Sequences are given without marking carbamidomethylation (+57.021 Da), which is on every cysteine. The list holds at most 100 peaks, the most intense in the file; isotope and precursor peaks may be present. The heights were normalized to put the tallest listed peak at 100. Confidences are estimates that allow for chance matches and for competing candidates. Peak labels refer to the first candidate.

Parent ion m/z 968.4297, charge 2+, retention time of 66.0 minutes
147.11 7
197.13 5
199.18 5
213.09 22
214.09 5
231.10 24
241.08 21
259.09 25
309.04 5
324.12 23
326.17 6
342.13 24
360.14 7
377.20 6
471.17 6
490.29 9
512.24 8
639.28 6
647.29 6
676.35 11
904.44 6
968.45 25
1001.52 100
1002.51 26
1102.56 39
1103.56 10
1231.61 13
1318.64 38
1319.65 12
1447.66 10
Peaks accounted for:
y9: 1001.52
y10: 1102.56
y12: 1318.64
y9+i: 1002.51
internal EE: 259.09
b3-H2O: 342.13
b2: 231.10
b2-H2O: 213.09
internal EE-H2O: 241.08
y11: 1231.61
y12+i: 1319.65
y6: 676.35
y13: 1447.66
y10+i: 1103.56
y4: 490.29
internal PVEAD: 512.24
b3: 360.14
y1: 147.11
b4-H2O: 471.17
y3: 377.20
b2-H2O+i: 214.09
internal PV: 197.13
Putative IDs:
#1 ETEEESETPVEADLTEK (confidence 0.99)
Elemental formula: C79H126N18O38
Theoretical neutral mass: 1934.8480 Da
Explained intensity: 84%
Bonds covered: 11 of 16
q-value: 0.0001
Precursor neutral mass: 1934.845 Da

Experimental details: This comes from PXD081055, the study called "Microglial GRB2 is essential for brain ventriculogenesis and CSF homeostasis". The biological source of the sample is Mus musculus. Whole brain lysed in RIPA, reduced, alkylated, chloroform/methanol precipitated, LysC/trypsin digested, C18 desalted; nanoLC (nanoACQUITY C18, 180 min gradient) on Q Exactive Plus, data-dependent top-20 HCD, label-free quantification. Sample details: material: whole brain; genotype: microglia-specific Grb2 knockout (Cx3cr1-Cre Grb2 fl/fl); health: hydrocephalus. Digestion was done with trypsin. Fragment spectra were generated by HCD and measured on Q Exactive Plus.